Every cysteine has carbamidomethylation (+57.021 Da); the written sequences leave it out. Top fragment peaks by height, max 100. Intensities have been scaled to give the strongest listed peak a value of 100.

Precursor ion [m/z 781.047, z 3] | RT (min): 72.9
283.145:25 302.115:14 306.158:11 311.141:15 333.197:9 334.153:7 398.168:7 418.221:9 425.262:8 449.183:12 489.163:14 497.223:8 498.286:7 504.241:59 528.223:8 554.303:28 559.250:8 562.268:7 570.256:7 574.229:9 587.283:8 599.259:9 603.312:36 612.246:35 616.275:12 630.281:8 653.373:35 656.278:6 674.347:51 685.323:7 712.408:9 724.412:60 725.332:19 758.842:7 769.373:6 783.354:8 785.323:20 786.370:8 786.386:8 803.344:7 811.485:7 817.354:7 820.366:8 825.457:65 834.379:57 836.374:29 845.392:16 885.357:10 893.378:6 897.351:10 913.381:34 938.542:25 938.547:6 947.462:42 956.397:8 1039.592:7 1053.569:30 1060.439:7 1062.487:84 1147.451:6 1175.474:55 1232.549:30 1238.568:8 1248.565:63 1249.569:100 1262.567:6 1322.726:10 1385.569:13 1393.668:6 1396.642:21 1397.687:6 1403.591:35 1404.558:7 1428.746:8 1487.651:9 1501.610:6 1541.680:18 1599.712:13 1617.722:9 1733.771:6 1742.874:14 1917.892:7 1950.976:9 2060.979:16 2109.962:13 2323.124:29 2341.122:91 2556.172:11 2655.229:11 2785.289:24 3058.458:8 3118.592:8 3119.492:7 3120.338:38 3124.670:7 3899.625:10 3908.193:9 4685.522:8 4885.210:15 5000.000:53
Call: FDQHAGEQFDLEITAVDHLR 0.90
Formula: C103H153N29O34 | Explained intensity: 16% | Cleavages seen: 10 of 19 | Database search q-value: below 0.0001
Assigned peaks: 425.26 [y3] | 1053.57 [y9] | 1428.75 [y12] | 1742.87 [y15] | 1950.98 [y17] | 528.22 [b4] | 599.26 [b5] | 656.28 [b6] | 785.32 [b7] | 913.38 [b8] | 1060.44 [b9] | 1175.47 [b10] | 2341.12 [parent]
Looks chimeric with: YFWDLCAVGDANK (2+), giving 311.14 [b2] | 504.24 [y5] | 603.31 [y6] | 612.25 [b4] | 674.35 [y7] | 725.33 [b5] | 834.38 [y8] | 885.36 [b6] | 947.46 [y9] | 956.40 [b7] | 1062.49 [y10] | 1248.57 [y11]

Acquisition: The sample derives from Adineta vaga. Sample conditions: material: whole animal soluble protein extract. The digesting enzyme was trypsin. Measurements were performed with timsTOF Pro as the instrument.